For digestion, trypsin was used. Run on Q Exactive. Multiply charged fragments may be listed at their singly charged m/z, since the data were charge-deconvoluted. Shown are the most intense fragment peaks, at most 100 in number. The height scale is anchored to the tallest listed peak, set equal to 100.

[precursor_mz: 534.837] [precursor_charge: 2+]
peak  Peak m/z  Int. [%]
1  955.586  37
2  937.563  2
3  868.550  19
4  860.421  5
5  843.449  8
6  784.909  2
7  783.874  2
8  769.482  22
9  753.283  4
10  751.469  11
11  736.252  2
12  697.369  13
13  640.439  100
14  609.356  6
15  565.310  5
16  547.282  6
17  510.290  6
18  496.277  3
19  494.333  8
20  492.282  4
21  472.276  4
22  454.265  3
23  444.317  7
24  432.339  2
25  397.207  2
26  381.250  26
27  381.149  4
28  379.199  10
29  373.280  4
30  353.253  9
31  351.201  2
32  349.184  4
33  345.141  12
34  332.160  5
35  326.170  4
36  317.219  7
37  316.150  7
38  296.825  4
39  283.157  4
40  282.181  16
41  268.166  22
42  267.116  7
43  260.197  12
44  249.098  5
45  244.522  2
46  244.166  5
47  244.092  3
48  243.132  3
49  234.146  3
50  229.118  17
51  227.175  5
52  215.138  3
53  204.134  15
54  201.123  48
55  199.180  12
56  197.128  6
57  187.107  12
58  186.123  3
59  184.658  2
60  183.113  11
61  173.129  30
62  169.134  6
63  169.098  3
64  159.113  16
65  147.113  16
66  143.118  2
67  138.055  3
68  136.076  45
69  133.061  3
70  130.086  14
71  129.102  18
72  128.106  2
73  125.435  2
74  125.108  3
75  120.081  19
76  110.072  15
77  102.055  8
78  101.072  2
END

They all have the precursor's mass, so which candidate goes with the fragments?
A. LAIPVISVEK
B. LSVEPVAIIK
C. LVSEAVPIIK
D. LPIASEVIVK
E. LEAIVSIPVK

Candidate B: LSVEPVAIIK.

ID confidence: 99%
What each peak is: 640.439: y(6), 201.123: b(2), 955.586: y(9), 173.129: a(2), 381.250: PVAI internal, 268.166: PVA internal, 769.482: y(7), 868.550: y(8), 129.102: y(1)-H2O, 229.118: VE internal, 147.113: y(1), 282.181: b(3)-H2O, 159.113: SV-CO internal, 130.086: y(1)-NH3, 199.180: II-CO internal, 260.197: y(2), 187.107: SV internal, 183.113: b(2)-H2O, 751.469: y(7)-H2O, 102.055: imm E, 494.333: PVAII internal, 444.317: y(4), 316.150: SVE internal, 197.128: PV internal, 169.134: PV-CO internal, 227.175: II internal, 373.280: y(3), 326.170: VEP internal, 169.098: SV-H2O internal, 937.563: y(9)-H2O, 397.207: EPVA internal